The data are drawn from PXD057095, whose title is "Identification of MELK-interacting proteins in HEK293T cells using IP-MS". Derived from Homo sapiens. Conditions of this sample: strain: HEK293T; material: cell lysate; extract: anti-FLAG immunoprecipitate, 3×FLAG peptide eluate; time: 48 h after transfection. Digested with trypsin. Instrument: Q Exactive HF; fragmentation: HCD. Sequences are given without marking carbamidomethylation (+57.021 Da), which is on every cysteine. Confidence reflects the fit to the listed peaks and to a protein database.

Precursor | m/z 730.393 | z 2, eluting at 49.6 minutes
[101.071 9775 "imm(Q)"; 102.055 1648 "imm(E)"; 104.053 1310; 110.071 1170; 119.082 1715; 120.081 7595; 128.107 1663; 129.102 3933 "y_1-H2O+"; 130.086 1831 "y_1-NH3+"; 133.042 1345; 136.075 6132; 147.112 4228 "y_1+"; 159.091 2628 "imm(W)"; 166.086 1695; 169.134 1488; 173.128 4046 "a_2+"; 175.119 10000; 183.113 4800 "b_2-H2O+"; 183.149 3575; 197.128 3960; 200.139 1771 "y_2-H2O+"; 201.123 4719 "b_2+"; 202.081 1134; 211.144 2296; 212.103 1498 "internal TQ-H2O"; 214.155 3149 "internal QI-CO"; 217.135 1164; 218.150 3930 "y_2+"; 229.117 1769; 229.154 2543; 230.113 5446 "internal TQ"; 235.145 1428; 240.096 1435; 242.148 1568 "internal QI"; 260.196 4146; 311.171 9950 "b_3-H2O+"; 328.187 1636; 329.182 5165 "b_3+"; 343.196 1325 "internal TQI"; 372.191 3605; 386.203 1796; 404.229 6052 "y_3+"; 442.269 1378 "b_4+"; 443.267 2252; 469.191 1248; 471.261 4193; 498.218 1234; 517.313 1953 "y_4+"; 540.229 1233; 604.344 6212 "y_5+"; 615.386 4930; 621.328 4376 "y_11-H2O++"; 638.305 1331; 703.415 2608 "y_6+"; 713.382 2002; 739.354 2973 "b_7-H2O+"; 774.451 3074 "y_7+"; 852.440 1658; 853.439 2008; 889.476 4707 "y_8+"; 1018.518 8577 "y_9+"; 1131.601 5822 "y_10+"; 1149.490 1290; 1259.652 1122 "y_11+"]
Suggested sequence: VTQIEDAVSLWAK
Confidence: very high
Elemental formula: C66H106N16O21 | Intensity explained: 58% | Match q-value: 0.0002 | Taxon: Homo sapiens | Precursor neutral mass: 1458.771 Da